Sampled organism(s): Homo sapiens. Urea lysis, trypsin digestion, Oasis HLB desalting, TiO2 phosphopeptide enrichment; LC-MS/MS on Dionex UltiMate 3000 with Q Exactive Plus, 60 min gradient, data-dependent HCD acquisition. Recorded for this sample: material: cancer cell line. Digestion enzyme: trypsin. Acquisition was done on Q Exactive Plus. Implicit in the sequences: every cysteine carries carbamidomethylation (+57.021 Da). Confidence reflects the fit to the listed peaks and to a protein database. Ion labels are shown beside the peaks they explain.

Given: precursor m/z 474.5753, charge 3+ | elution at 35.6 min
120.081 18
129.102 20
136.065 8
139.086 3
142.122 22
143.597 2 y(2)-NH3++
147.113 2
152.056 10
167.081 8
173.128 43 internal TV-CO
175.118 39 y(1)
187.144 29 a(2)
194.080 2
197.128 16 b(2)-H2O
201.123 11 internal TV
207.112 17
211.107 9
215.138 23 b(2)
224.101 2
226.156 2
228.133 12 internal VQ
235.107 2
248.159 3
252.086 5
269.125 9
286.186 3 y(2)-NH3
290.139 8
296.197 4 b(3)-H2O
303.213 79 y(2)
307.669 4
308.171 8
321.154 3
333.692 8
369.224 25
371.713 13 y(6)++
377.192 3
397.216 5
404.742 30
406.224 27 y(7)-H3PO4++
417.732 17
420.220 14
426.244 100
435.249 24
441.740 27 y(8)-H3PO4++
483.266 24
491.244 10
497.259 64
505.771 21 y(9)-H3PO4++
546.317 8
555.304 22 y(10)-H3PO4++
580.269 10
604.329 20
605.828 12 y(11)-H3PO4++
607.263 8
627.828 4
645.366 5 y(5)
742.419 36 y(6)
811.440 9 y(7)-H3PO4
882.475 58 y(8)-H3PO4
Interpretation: ITVQAS[+79.9663]PNLDKR
Conf.: confident, 99%
Elemental formula: C57H101N18O22P
Calculated monoisotopic mass: 1420.7075 Da
Mass error: -2.4 ppm
Share of listed intensity explained: 48%
Bonds covered: 5 of 11
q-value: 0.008
Protein match: Mitogen-activated protein kinase kinase kinase 21 (MAP3K21, Q5TCX8)
Location: 523-534
Order not fixed by the main ion series: I1-T2, V3-S6, N8-D10